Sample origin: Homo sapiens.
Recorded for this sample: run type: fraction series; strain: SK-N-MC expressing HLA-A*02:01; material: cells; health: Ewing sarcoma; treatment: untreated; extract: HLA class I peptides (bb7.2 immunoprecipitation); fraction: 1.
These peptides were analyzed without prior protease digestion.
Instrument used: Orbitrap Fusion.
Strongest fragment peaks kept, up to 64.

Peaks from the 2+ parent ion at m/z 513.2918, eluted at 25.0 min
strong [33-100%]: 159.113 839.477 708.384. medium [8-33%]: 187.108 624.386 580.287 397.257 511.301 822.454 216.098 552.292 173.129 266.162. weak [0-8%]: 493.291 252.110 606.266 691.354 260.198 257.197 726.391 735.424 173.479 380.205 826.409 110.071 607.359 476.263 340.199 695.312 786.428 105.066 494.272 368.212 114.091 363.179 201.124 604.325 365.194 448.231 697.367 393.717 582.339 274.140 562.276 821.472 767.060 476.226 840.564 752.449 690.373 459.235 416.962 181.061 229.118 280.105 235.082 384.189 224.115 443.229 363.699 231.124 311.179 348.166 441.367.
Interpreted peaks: 110.071: Imm-H; 114.091: y_1-H2O; 159.113: a_2; 187.108: b_2; 216.098: internal SQ; 224.115: internal NH-CO; 252.110: internal NH; 260.198: y_2; 266.162: internal HK; 274.140: b_3; 365.194: internal INH; 368.212: y_6-NH3(2+); 380.205: internal NHK; 384.189: b_4-H2O; 397.257: y_3; 443.229: internal SQIN; 493.291: y_4-H2O; 494.272: y_4-NH3; 511.301: y_4; 607.359: y_5-NH3; 624.386: y_5; 735.424: y_6-NH3; 752.449: y_6; 821.472: y_7-H2O; 822.454: y_7-NH3; 839.477: y_7
Call: SVSQINHKL
Confidence in the match: high
Mods: none; Elemental formula: C44H76N14O14; Calculated mass: 1024.5665 Da; Mass error: +2.4 ppm; Explained intensity: 67%; Backbone bonds with an ion: 6 of 8; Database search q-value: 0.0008; From protein: Golgi-associated PDZ and coiled-coil motif-containing protein (GOPC, Q9HD26); Taxon: Homo sapiens; Neutral mass: 1024.569 Da; Stretches of unproven order: S1-V2, K8-L9